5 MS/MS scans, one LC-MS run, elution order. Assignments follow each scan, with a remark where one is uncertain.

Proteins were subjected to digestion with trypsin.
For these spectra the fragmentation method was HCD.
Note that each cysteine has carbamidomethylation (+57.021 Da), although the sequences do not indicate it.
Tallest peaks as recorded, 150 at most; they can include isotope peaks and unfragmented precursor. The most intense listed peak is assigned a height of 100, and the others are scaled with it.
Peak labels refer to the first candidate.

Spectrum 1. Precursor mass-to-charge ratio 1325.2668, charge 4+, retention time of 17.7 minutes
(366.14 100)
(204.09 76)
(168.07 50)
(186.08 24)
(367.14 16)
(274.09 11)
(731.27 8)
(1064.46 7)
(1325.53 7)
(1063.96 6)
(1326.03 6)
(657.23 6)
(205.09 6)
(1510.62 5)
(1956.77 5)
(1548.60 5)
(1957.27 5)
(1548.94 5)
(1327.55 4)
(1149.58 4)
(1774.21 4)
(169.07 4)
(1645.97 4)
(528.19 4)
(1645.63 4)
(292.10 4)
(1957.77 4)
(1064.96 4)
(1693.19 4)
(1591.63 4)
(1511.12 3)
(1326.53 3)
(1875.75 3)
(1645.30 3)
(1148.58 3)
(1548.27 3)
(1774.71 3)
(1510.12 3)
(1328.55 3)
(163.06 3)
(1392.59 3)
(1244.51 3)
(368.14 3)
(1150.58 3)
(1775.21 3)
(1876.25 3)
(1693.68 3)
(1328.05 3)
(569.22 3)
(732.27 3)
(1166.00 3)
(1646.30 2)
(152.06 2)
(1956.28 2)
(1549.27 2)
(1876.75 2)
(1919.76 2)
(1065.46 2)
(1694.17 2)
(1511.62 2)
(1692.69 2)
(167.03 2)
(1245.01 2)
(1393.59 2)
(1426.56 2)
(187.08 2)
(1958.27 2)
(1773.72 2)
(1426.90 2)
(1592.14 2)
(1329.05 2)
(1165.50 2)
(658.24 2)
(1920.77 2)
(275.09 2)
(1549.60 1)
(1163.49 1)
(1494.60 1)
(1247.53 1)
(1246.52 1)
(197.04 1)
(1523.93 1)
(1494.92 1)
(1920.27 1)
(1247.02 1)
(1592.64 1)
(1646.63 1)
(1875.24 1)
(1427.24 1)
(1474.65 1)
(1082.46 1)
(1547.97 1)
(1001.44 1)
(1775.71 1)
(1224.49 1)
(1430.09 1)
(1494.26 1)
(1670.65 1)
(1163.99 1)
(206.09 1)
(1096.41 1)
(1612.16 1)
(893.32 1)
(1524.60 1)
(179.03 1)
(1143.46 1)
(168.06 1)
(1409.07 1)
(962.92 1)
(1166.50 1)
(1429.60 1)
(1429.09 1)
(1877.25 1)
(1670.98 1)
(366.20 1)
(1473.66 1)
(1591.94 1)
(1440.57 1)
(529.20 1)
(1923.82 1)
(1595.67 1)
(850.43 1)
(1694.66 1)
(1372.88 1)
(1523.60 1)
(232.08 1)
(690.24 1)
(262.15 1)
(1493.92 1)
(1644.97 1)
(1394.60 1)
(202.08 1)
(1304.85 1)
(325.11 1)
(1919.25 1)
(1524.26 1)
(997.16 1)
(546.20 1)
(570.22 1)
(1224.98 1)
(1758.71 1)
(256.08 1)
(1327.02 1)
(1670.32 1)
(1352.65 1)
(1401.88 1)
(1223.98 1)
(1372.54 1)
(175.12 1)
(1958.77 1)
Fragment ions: -
Proposed sequence: not identified

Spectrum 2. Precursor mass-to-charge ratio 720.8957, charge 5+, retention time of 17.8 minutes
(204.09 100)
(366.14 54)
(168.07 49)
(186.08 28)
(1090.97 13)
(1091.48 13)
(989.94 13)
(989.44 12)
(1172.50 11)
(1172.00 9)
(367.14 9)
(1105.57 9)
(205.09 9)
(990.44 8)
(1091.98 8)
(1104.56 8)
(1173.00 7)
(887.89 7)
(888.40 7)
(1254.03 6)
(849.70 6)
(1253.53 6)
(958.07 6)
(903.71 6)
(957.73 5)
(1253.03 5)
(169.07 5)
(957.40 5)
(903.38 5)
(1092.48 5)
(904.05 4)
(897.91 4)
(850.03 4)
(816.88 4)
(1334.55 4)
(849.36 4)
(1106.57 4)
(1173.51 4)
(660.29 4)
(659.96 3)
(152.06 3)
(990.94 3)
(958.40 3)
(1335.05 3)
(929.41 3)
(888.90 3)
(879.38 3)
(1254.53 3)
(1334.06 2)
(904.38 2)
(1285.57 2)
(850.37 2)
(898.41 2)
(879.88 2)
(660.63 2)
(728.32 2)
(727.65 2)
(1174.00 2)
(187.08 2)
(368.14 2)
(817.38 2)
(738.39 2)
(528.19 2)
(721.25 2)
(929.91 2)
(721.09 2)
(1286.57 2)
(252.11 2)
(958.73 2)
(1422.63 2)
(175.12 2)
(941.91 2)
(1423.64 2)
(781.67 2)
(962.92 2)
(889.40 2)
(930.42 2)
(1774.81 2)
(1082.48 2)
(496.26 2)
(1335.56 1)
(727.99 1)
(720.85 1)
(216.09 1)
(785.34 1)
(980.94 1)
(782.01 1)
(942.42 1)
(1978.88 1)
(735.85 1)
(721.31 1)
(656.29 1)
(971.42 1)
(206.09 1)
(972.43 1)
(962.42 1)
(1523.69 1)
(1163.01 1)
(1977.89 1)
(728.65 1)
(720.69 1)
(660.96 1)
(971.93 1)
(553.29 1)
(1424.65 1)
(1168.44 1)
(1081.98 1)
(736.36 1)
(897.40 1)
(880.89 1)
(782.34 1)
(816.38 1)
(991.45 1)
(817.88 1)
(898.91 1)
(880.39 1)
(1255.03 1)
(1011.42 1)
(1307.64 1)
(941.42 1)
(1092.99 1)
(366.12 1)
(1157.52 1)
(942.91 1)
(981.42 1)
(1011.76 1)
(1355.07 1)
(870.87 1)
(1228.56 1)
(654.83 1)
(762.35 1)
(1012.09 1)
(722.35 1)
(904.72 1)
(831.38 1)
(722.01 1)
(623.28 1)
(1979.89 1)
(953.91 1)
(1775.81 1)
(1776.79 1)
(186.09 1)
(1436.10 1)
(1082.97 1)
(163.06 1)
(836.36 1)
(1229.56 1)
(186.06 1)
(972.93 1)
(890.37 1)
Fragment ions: 168.07: ox HexNAc-2H2O | 169.07: ox HexNAc-2H2O+i | 175.12: y1 | 186.08: ox HexNAc-H2O | 187.08: ox HexNAc-H2O+i | 204.09: ox HexNAc | 205.09: ox HexNAc+i | 206.09: ox HexNAc+2i | 252.11: b2 | 366.14: ox HexHexNAc | 367.14: ox HexHexNAc+i | 368.14: ox HexHexNAc+2i | 496.26: y4 | 528.19: ox Hex2HexNAc | 656.29: y5 | 659.96: Y1^3 | 660.29: Y1^3+i | 660.63: Y1^3+2i | 660.96: Y1^3+3i | 727.65: Y2^3 | 727.99: Y2^3+i | 728.32: Y2^3+2i | 728.65: Y2^3+3i | 781.67: Y3^3 | 782.01: Y3^3+i | 782.34: Y3^3+2i | 785.34: y6 | 887.89: Y0^2 | 888.40: Y0^2+i | 888.90: Y0^2+2i | 889.40: Y0^2+3i | 989.44: Y1^2 | 989.94: Y1^2+i | 990.44: Y1^2+2i | 990.94: Y1^2+3i | 1090.97: Y2^2 | 1091.48: Y2^2+i | 1091.98: Y2^2+2i | 1092.48: Y2^2+3i | 1172.00: Y3^2 | 1172.50: Y3^2+i | 1173.00: Y3^2+2i | 1173.51: Y3^2+3i | 1253.03: Y4^2 | 1253.53: Y4^2+i | 1254.03: Y4^2+2i | 1254.53: Y4^2+3i | 1285.57: y11 | 1286.57: y11+i | 1334.06: Y5^2 | 1422.63: y12 | 1423.64: y12+i | 1424.65: y12+2i | 1523.69: y13
Proposed sequence: N[Glycan:HexNAc5Hex5]HTHGACLVECPSHR - 90%
Modifications: an N-glycan of composition HexNAc5Hex5 on N1; Monoisotopic mass: 3599.4397 Da; Backbone bonds with an ion: 7 of 14; Stretches of unproven order: N1-H2, G5-V9, P12-H14

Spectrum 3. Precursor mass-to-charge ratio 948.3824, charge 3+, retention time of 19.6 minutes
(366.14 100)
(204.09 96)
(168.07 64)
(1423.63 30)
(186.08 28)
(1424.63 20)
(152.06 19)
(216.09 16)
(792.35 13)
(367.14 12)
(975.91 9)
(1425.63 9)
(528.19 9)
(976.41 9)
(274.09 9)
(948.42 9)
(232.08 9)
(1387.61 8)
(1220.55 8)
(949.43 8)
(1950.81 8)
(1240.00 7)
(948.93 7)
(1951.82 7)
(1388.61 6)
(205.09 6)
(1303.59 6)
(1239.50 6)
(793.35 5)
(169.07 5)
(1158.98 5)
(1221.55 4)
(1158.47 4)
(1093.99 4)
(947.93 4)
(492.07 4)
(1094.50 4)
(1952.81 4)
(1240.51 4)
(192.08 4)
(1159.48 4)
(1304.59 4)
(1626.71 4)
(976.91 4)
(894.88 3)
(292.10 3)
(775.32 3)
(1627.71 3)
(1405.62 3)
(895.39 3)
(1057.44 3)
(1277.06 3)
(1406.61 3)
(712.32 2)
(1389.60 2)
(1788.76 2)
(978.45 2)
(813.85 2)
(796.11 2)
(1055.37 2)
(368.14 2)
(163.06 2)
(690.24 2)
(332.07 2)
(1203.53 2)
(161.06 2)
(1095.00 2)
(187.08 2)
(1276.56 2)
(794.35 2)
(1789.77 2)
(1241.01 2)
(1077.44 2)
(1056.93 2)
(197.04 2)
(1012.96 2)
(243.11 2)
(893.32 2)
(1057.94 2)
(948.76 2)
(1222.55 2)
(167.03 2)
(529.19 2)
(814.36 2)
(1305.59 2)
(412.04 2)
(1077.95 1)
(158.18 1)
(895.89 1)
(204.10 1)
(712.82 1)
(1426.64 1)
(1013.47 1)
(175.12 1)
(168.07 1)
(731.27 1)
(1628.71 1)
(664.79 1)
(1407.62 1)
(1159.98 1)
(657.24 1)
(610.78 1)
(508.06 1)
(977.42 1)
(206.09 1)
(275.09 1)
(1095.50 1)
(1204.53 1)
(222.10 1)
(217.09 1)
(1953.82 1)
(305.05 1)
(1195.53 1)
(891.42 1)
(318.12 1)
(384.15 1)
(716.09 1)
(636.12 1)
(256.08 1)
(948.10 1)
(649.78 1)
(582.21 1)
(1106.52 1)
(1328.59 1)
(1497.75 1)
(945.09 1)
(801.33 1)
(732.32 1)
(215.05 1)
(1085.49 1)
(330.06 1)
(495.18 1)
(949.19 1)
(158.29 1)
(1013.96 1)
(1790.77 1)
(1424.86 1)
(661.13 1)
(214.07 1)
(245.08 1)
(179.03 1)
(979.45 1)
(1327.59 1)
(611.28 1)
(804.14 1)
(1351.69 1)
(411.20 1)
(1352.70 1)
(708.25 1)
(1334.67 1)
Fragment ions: 168.07: ox HexNAc-2H2O | 169.07: ox HexNAc-2H2O+i | 175.12: y1 | 186.08: ox HexNAc-H2O | 187.08: ox HexNAc-H2O+i | 204.09: ox HexNAc | 205.09: ox HexNAc+i | 206.09: ox HexNAc+2i | 243.11: b2 | 318.12: y2-NH3 | 366.14: ox HexHexNAc | 367.14: ox HexHexNAc+i | 368.14: ox HexHexNAc+2i | 528.19: ox Hex2HexNAc | 529.19: ox Hex2HexNAc+i | 610.78: Y0^2 | 611.28: Y0^2+i | 712.32: Y1^2 | 712.82: Y1^2+i | 775.32: y6-NH3 | 792.35: y6 | 793.35: y6+i | 794.35: y6+2i | 813.85: Y2^2 | 814.36: Y2^2+i | 891.42: y7 | 894.88: Y3^2 | 895.39: Y3^2+i | 895.89: Y3^2+2i | 975.91: Y4^2 | 976.41: Y4^2+i | 976.91: Y4^2+2i | 977.42: Y4^2+3i | 978.45: y8 | 979.45: y8+i | 1056.93: Y5^2 | 1057.44: Y5^2+i | 1057.94: Y5^2+2i | 1220.55: Y0 | 1221.55: Y0+i | 1222.55: Y0+2i | 1423.63: Y1 | 1424.63: Y1+i | 1425.63: Y1+2i | 1426.64: Y1+3i | 1626.71: Y2 | 1627.71: Y2+i | 1628.71: Y2+2i | 1788.76: Y3 | 1789.77: Y3+i | 1790.77: Y3+2i | 1950.81: Y4 | 1951.82: Y4+i | 1952.81: Y4+2i | 1953.82: Y4+3i
Proposed sequence: NQSVPLSCCR with an N-glycan of about 1623 Da, composition not settled - 90%

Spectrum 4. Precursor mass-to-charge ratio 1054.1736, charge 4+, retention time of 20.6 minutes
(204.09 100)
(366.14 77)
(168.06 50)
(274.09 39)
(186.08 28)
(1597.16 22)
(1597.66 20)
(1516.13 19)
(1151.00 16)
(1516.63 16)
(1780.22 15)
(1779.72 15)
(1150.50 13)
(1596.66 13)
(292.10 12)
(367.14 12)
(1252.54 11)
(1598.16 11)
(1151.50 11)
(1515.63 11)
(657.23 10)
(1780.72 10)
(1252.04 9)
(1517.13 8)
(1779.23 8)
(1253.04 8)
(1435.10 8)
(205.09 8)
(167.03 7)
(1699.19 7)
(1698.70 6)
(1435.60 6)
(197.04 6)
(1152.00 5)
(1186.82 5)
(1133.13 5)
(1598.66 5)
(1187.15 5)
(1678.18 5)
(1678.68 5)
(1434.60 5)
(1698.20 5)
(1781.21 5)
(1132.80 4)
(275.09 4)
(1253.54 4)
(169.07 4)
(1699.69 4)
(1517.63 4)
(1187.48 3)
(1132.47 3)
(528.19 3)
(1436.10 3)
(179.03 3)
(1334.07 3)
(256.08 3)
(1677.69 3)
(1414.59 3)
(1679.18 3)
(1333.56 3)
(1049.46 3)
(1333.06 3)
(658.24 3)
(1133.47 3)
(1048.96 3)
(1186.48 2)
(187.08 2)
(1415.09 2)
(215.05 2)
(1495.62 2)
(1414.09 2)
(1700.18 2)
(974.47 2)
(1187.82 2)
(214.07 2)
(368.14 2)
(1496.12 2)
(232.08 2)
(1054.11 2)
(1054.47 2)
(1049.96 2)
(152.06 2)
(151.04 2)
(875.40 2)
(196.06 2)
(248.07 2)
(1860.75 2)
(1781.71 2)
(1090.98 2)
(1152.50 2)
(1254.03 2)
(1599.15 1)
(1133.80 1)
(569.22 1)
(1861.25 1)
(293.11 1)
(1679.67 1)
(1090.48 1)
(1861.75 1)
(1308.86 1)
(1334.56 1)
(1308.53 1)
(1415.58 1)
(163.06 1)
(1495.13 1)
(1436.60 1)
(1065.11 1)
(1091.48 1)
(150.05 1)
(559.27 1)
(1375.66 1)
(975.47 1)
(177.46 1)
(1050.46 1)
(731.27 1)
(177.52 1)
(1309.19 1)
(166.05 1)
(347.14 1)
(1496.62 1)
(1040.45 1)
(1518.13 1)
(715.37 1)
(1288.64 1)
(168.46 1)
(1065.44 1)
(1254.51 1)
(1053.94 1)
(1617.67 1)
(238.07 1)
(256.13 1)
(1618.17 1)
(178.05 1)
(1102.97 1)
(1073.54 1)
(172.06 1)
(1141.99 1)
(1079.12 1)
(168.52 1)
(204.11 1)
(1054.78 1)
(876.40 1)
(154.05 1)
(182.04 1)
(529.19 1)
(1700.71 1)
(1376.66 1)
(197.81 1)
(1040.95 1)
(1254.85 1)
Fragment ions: 168.06: ox HexNAc-2H2O | 169.07: ox HexNAc-2H2O+i | 186.08: ox HexNAc-H2O | 187.08: ox HexNAc-H2O+i | 204.09: ox HexNAc | 205.09: ox HexNAc+i | 248.07: b2 | 274.09: ox NeuAc-H2O | 275.09: ox NeuAc-H2O+i | 292.10: ox NeuAc | 293.11: ox NeuAc+i | 366.14: ox HexHexNAc | 367.14: ox HexHexNAc+i | 368.14: ox HexHexNAc+2i | 528.19: ox Hex2HexNAc | 529.19: ox Hex2HexNAc+i | 559.27: y5 | 657.23: ox HexHexNAcNeuAc | 658.24: ox HexHexNAcNeuAc+i | 875.40: y7 | 876.40: y7+i | 974.47: y8 | 975.47: y8+i | 1048.96: Y0^2 | 1049.46: Y0^2+i | 1049.96: Y0^2+2i | 1050.46: Y0^2+3i | 1150.50: Y1^2 | 1151.00: Y1^2+i | 1151.50: Y1^2+2i | 1152.00: Y1^2+3i | 1252.04: Y2^2 | 1252.54: Y2^2+i | 1253.04: Y2^2+2i | 1253.54: Y2^2+3i | 1333.06: Y3^2 | 1333.56: Y3^2+i | 1334.07: Y3^2+2i | 1334.56: Y3^2+3i | 1375.66: y12 | 1376.66: y12+i | 1414.09: Y4^2 | 1414.59: Y4^2+i | 1415.09: Y4^2+2i | 1415.58: Y4^2+3i | 1495.13: Y5^2 | 1495.62: Y5^2+i | 1496.12: Y5^2+2i | 1496.62: Y5^2+3i
Proposed sequence: SCVCTN[Glycan:HexNAc5Hex5NeuAc1]SSQVVCRPEEGK - 90%
Modifications: an N-glycan of composition HexNAc5Hex5NeuAc1 on N6; Monoisotopic mass: 4212.6649 Da; Backbone bonds with an ion: 5 of 17; Stretches of unproven order: S1-C2, V3-N6, S7-V10, C12-R13, P14-K18

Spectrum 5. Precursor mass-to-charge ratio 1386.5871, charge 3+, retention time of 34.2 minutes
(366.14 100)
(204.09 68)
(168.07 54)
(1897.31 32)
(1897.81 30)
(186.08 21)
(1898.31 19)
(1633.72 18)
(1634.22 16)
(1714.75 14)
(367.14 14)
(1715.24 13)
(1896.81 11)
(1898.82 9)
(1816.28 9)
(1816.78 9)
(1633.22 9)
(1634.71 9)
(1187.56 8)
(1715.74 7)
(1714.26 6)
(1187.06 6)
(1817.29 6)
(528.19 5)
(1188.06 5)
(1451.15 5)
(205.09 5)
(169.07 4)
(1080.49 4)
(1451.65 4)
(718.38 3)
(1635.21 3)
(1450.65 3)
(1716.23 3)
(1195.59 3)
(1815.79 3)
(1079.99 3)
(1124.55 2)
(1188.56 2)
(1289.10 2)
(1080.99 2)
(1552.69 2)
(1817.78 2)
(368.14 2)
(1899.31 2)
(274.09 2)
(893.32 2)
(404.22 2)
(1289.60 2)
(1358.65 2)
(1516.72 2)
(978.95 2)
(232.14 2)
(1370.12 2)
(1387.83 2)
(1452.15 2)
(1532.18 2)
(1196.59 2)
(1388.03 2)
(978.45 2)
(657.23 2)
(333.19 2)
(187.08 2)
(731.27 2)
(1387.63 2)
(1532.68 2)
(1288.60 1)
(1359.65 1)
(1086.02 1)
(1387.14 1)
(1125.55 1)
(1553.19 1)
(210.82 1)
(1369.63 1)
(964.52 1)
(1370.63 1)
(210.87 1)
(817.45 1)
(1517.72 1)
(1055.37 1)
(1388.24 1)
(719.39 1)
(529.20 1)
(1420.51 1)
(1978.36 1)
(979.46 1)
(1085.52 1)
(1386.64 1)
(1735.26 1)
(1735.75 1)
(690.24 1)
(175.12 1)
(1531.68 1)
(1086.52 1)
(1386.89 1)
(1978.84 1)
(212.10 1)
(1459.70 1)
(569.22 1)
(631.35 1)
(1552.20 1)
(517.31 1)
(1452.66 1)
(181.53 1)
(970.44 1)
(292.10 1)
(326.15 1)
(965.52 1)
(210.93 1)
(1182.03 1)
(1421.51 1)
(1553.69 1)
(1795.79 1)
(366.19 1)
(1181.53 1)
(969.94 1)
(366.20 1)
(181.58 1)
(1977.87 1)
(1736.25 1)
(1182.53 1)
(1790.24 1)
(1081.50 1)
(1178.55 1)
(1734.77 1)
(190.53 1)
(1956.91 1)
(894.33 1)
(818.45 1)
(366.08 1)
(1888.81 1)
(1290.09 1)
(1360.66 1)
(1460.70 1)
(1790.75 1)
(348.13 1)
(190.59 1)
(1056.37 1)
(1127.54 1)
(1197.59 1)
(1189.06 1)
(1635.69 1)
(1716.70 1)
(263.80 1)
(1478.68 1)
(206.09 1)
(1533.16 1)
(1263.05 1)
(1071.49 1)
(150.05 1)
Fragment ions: 168.07: ox HexNAc-2H2O | 169.07: ox HexNAc-2H2O+i | 186.08: ox HexNAc-H2O | 187.08: ox HexNAc-H2O+i | 204.09: ox HexNAc | 205.09: ox HexNAc+i | 206.09: ox HexNAc+2i | 212.10: PN internal | 232.14: y2 | 326.15: PNN internal | 333.19: y3 | 366.14: ox HexHexNAc | 367.14: ox HexHexNAc+i | 368.14: ox HexHexNAc+2i | 404.22: y4 | 528.19: ox Hex2HexNAc | 529.20: ox Hex2HexNAc+i | 718.38: y7 | 719.39: y7+i | 817.45: y8 | 818.45: y8+i | 964.52: y9 | 965.52: y9+i | 978.45: y18^2 | 978.95: y18^2+i | 979.46: y18^2+2i | 1085.52: Y0^2 | 1086.02: Y0^2+i | 1086.52: Y0^2+2i | 1124.55: y10 | 1125.55: y10+i | 1187.06: Y1^2 | 1187.56: Y1^2+i | 1188.06: Y1^2+2i | 1188.56: Y1^2+3i | 1195.59: y11 | 1196.59: y11+i | 1197.59: y11+2i | 1288.60: Y2^2 | 1289.10: Y2^2+i | 1289.60: Y2^2+2i | 1290.09: Y2^2+3i | 1358.65: y12 | 1359.65: y12+i | 1360.66: y12+2i | 1369.63: Y3^2 | 1370.12: Y3^2+i | 1370.63: Y3^2+2i | 1450.65: Y4^2 | 1451.15: Y4^2+i | 1451.65: Y4^2+2i | 1452.15: Y4^2+3i | 1516.72: y14 | 1517.72: y14+i
Proposed sequence: ITPNNN[Glycan:HexNAc5Hex6]GTYACFVSNLATGR - 90%
Modifications: an N-glycan of composition HexNAc5Hex6 on N6; Monoisotopic mass: 4156.7411 Da; Backbone bonds with an ion: 11 of 19; Stretches of unproven order: I1-T2, P3-N6, G7-T8, S14-L16, G19-R20